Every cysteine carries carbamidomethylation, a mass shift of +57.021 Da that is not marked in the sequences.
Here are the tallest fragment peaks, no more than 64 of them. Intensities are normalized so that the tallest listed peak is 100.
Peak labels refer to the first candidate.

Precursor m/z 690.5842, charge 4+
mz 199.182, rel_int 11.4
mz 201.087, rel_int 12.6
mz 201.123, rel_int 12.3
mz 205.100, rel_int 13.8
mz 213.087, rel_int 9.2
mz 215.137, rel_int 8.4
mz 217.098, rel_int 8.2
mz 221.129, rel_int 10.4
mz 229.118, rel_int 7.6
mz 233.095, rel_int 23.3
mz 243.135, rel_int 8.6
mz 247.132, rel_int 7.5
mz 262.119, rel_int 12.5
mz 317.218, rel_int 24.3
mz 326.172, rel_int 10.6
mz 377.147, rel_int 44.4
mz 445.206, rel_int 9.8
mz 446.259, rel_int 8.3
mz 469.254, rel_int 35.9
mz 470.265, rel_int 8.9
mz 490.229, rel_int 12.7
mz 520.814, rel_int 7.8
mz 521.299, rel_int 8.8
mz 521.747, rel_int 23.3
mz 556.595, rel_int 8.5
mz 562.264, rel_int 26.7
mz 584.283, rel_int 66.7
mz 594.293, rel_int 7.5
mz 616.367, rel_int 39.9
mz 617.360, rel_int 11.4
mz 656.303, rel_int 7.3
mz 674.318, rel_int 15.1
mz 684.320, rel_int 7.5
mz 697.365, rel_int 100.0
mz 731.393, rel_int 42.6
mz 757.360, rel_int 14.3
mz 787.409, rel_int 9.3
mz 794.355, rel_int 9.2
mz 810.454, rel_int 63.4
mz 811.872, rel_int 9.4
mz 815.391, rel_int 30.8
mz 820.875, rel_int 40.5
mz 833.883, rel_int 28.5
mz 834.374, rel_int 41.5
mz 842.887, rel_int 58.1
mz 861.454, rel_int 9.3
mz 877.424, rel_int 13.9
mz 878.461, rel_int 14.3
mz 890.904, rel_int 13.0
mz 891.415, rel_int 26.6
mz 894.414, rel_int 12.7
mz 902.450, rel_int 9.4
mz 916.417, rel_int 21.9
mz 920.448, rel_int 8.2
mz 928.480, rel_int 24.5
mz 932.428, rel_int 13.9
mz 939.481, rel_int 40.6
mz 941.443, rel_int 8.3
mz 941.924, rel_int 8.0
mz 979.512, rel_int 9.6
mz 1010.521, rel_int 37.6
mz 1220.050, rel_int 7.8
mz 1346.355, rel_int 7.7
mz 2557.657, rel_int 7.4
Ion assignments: 317.22 [y3+] | 446.26 [y4+] | 616.37 [y6+] | 731.39 [y7+] | 878.46 [y8+] | 979.51 [y9+] | 794.36 [y15++] | 842.89 [y16++] | 916.42 [y17++] | 262.12 [b2+] | 377.15 [b3+] | 490.23 [b4+] | 815.39 [b7+] | 928.48 [b8+] | 833.88 [y16-H2O++] | 834.37 [y16-NH3++] | 326.17 [internal DIP]
Best candidate: FNDIPDLLFPDSTPGLTFDGLELGK + a calcium ion in place of two protons (+37.947 Da) (site open)
Confidence: 0.90
Source protein: Transferrin-like domain-containing protein (PSYICH_LOCUS2989, A0A9P0G9J0)
Location: 653-677
Organism: Psylliodes chrysocephalus

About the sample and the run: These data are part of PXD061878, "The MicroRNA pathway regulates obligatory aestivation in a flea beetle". The biological source of the sample is Psylliodes chrysocephalus. Sample conditions: material: whole body, adult females (pool of 4). Protein digestion was performed with trypsin. Instrument: Q Exactive (fragmentation by HCD).